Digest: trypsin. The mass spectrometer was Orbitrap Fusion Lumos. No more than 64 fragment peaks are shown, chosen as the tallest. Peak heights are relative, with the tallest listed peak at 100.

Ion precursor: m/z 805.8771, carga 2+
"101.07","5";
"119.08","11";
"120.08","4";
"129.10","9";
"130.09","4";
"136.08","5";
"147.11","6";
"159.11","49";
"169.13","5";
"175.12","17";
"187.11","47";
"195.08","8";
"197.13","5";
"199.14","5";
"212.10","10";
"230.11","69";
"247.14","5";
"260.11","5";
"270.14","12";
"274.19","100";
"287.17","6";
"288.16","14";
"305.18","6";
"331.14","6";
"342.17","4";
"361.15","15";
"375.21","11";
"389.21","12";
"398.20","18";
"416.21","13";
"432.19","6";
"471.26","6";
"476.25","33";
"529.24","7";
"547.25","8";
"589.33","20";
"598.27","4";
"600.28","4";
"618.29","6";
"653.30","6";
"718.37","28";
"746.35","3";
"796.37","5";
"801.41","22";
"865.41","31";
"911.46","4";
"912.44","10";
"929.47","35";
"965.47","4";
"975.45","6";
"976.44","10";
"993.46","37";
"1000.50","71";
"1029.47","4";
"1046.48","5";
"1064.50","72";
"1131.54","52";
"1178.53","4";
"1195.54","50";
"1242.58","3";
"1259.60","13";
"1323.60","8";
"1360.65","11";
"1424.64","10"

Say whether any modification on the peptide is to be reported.
Affirmative: oxidation on M8.

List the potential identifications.
SVTQMAQM(+15.99)ELSDVR
Assignment confidence: 99%
Also possible: -

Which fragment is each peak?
{"274.19": "y2", "1064.50": "y9", "1000.50": "y9-CH4SO", "230.11": "internal TQ", "1131.54": "y10-CH4SO", "1195.54": "y10", "159.11": "a2", "187.11": "b2", "993.46": "y8", "929.47": "y8-CH4SO", "476.25": "y4", "865.41": "y7", "718.37": "y6", "801.41": "y7-CH4SO", "589.33": "y5", "398.20": "b4-H2O", "175.12": "y1", "361.15": "internal TQM", "288.16": "b3", "1259.60": "y11-CH4SO", "416.21": "b4", "389.21": "y3", "270.14": "b3-H2O", "1360.65": "y12-CH4SO", "1424.64": "y12", "976.44": "y8-NH3", "212.10": "internal TQ-H2O", "547.25": "b5", "1323.60": "y11", "529.24": "b5-H2O", "975.45": "y8-H2O", "331.14": "internal QMA", "432.19": "internal TQMA", "653.30": "y11-H2O(2+)", "618.29": "b6", "260.11": "internal QM", "101.07": "imm. Q", "1046.48": "y9-H2O", "598.27": "y10(2+)", "1178.53": "y10-NH3", "600.28": "b6-H2O", "746.35": "b7"}

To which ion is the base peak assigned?
You are looking at y2 at m/z 274.19, which corresponds to the last 2 residues (VR), charge 1+.